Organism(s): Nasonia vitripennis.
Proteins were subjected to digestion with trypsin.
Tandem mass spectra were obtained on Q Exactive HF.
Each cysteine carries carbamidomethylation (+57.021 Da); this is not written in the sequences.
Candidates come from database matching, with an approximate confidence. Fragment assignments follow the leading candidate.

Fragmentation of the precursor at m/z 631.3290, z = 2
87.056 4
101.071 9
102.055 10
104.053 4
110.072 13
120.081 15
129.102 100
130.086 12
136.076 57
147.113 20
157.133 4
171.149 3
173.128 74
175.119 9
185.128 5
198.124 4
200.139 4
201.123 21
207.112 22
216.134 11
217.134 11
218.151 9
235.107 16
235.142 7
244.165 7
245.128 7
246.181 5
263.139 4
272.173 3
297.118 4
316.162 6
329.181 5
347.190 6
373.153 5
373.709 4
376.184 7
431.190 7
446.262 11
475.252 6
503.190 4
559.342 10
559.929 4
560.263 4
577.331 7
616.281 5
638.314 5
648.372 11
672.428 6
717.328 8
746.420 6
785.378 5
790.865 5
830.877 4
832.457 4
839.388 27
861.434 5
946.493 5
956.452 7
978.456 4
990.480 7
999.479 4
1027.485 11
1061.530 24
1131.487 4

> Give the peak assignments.
y1: 147.113
y2: 218.151
y3: 347.190
y4: 446.262
y5: 559.342
y6: 672.428
y7: 832.457
y8: 946.493
y9: 1061.530
b2: 201.123
y1-H2O: 129.102
y1-NH3: 130.086
y2-H2O: 200.139
y3-H2O: 329.181
b9-NH3: 1027.485
a2: 173.128
internal DNCI: 503.190
imm N: 87.056
imm E: 102.055

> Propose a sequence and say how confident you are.
#1 TVDNCIIVEAK (prob. 0.99)

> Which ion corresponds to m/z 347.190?
The identity of the m/z 347.190 peak is y3: the last 3 residues (EAK), charge 1+.

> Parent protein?
SHSP domain-containing protein (100114572, A0A7M7QS06), residues 89 to 99.